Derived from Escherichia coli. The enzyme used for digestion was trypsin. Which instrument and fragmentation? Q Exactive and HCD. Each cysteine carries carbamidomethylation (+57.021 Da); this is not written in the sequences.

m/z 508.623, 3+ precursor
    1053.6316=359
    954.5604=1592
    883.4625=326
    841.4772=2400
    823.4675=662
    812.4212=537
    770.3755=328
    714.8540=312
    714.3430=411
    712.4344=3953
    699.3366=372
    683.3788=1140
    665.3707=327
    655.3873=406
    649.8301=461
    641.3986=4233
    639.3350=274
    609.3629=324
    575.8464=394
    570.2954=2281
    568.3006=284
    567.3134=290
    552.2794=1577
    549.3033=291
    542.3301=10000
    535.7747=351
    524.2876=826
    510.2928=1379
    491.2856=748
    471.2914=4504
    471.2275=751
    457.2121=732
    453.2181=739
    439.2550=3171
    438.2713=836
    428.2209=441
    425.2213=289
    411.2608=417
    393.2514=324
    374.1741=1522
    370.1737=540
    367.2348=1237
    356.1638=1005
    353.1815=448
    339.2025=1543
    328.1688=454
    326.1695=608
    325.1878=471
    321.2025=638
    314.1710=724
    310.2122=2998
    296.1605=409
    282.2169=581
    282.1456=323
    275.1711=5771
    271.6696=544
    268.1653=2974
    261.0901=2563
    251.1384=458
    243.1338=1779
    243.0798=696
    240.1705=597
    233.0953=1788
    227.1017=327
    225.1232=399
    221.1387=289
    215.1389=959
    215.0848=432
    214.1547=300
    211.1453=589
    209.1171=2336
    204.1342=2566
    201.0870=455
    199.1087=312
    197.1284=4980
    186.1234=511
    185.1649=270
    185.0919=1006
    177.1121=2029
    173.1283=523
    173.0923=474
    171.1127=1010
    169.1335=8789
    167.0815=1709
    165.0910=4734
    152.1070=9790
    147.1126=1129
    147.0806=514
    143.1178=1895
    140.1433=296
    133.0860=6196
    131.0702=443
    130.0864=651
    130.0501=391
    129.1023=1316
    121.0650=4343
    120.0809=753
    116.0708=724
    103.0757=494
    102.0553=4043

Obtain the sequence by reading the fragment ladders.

The neutral mass is 1522.847 Da for the 3+ precursor at m/z 508.623.

y series, read from the C-terminus, beginning at water plus a proton (19.018):
y1 147.1126: +128.0948 = K
y2 204.1342: +57.0216 = G
y3 275.1711: +71.0369 = A
y? 471.2914: +196.1203 = possibly P + V
y? 542.3301: +71.0387 = A
y? 641.3986: +99.0685 = V
y? 712.4344: +71.0358 = A
y? 841.4772: +129.0428 = E
y? 954.5604: +113.0832 = L/I
y? 1053.6316: +99.0712 = V
The gap from the last y ion to the whole peptide (MH+) is 470.22, which corresponds to an open gap

The b series is read from the N-terminus and starts from a proton (1.007):
b2 261.0901: +260.0828 = possibly E + M
b3 374.1741: +113.0840 = L/I
b4 471.2275: +97.0534 = P
b5 570.2954: +99.0679 = V
b6 683.3788: +113.0834 = L/I
b7 812.4212: +129.0424 = E
b8 883.4625: +71.0413 = A

What the steps support is <gap 260.0828>LPVLEAVA<gap 196.1203>AGK; they leave the rest open. L stands for leucine or isoleucine, which have the same mass.

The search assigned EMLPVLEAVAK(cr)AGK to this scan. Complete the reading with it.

EM accounts for the 260.0828 gap (calc. 260.083).
K(cr) accounts for the 196.1203 gap (calc. 196.121).
Peptide mass: 1522.843 Da (calculated).

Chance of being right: 90%
Ions assigned:
147.1126 → y1 +K
204.1342 → y2 +G
275.1711 → y3 +A
471.2914 → y4 +K(cr)
542.3301 → y5 +A
271.6696 → y5^2
641.3986 → y6 +V
321.2025 → y6^2
712.4344 → y7 +A
841.4772 → y8 +E
954.5604 → y9 +L
1053.6316 → y10 +V
575.8464 → y11^2 +P
261.0901 → b2 +EM
374.1741 → b3 +L
471.2275 → b4 +P
570.2954 → b5 +V
683.3788 → b6 +L
812.4212 → b7 +E
883.4625 → b8 +A
129.1023 → y1-H2O
130.0864 → y1-NH3
186.1234 → y2-H2O
823.4675 → y8-H2O
243.0798 → b2-H2O
356.1638 → b3-H2O
453.2181 → b4-H2O
552.2794 → b5-H2O
665.3707 → b6-H2O
102.0553 → a1
233.0953 → a2
655.3873 → a6
296.1605 → int LEA-H2O
310.2122 → int LPV
314.1710 → int LEA
325.1878 → int K(cr)AG
339.2025 → int AK(cr)A
367.2348 → int VAK(cr)
438.2713 → int AVAK(cr)
439.2550 → int PVLE
510.2928 → int PVLEA
609.3629 → int PVLEAV